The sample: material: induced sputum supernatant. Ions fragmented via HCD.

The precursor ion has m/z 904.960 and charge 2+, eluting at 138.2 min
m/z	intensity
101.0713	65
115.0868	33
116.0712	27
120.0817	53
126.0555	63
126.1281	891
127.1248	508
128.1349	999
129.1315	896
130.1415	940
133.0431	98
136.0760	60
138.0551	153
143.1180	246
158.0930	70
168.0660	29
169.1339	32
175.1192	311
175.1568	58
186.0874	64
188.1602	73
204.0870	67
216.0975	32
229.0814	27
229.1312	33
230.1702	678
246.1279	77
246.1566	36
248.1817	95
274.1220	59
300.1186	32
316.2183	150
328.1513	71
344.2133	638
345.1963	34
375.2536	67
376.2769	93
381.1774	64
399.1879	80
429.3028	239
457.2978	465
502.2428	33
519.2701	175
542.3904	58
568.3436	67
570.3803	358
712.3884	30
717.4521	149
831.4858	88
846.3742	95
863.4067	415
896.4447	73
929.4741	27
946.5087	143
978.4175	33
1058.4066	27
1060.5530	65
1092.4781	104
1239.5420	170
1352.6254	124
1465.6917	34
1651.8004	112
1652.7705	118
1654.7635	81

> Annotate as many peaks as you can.
175.1192 y1+ +R; 246.1566 y2+ +A; 519.2701 y4+ +C(+57.02)L; 863.4067 y7+ +NTE; 978.4175 y8+ +D; 1092.4781 y9+ +N; 1239.5420 y10+ +F; 1352.6254 y11+ +L; 1465.6917 y12+ +L; 831.4858 b7+; 946.5087 b8+ +D; 1060.5530 b9+ +N; 158.0930 y1-NH3+; 229.1312 y2-NH3+; 502.2428 y4-NH3+; 846.3742 y7-NH3+; 929.4741 b8-NH3+; 896.4447 parent-NH3++; 120.0817 immonium F; 133.0431 immonium C(cam)

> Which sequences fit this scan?
#1 TKNLLFNDNTEC(+57.02)LAR, 90%